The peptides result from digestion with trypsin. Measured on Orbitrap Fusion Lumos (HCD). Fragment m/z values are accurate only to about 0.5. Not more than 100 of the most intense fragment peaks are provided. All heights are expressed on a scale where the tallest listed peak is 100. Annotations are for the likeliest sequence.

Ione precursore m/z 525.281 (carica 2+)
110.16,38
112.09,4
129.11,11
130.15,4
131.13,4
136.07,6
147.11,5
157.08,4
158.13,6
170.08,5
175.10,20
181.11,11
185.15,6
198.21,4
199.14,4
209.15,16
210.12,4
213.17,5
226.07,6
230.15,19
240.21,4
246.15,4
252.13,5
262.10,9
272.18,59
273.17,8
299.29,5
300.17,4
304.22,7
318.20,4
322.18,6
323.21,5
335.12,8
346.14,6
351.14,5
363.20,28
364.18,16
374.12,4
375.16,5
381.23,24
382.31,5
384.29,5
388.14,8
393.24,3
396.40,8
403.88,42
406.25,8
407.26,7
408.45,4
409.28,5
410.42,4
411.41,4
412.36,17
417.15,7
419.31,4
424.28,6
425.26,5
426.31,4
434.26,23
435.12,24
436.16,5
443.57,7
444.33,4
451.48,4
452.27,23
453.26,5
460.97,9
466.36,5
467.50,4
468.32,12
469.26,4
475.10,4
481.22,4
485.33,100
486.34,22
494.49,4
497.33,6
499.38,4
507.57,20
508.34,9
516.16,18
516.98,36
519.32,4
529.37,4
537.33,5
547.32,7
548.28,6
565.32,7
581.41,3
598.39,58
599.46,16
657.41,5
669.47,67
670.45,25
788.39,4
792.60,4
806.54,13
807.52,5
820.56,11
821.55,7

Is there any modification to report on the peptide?
No modification to report.

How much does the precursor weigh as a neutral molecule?
The calculation (m/z − 1.00728) × 2 returns 1048.547 Da.

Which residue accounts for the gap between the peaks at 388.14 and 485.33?
With a residue mass of 97.05, proline (P) matches the gap of 97.19.

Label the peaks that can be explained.
y1	175.10
y2	246.15
y4	388.14
y5	485.33
y6	598.39
y7	669.47
y8	806.54
y8²⁺	403.88
y9²⁺	460.97
b3	381.23
b4	452.27
b5	565.32
y1-NH3	158.13
y5-NH3	468.32
y6-NH3	581.41
b2-H2O	226.07
b3-H2O	363.20
b4-H2O	434.26
b4-NH3	435.12
b5-H2O	547.32
a4	424.28
precursor-H2O²⁺	516.16
H immonium	110.16
b3 isotope	382.31
b4-NH3 isotope	436.16
b4 isotope	453.26
y5-NH3 isotope	469.26
y5 isotope	486.34
y6 isotope	599.46
y7 isotope	670.45
y8 isotope	807.52

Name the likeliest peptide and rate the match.
ENHALPAAAR - 0.99

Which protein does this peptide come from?
Treble clef zinc finger domain-containing protein (TB927.1.1730, Q4GZ46), residues 263 to 272.

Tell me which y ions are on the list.
y1, y2, y4, y5, y6, y7, y8 and y9.

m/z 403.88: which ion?
The annotation at m/z 403.88 is y8²⁺, which stands for the last 8 residues (HALPAAAR), charge 2+.

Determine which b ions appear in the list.
b3, b4 and b5.